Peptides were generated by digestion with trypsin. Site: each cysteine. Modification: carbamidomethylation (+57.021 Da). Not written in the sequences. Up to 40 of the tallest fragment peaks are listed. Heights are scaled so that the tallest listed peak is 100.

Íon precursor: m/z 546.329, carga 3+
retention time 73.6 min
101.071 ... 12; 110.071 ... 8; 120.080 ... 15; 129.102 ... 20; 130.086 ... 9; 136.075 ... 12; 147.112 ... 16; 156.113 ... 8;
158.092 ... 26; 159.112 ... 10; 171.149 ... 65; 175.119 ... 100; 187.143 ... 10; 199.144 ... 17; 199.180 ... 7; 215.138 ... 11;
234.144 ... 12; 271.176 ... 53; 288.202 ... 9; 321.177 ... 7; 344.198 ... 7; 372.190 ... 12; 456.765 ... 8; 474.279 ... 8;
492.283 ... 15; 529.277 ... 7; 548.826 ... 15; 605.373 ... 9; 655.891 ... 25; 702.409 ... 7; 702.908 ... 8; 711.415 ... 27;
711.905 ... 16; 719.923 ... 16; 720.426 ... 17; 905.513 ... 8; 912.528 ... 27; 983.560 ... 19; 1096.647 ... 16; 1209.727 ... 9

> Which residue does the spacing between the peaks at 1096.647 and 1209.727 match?
Here the gap is 113.080, a match for leucine or isoleucine (L/I) with its residue mass of 113.084.

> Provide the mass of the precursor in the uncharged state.
(m/z − 1.00728) × 3 = 1635.965 Da.

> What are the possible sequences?
VVQTLLAPRPLQSSK
Probability: 99%

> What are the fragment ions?
a2 at 171.15, y13-NH3++ at 711.42, y8 at 912.53, y12++ at 655.89, y1-H2O at 129.10, y9 at 983.56, y13++ isotope at 720.43, b2 at 199.14, y13++ at 719.92, y1 at 147.11, y10 at 1096.65, y9++ at 492.28, y10++ at 548.83, imm Q at 101.07, y2 at 234.14, internal TL at 215.14, internal TL-CO at 187.14, y11++ at 605.37, y11 at 1209.73, y1-NH3 at 130.09, y8++ at 456.77, y3 at 321.18

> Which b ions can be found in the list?
b2.

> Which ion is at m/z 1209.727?
m/z 1209.727 is y11: the last 11 residues (LLAPRPLQSSK), charge 1+.

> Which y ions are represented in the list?
y1, y2, y3, y8, y9, y10, y11, y12 and y13.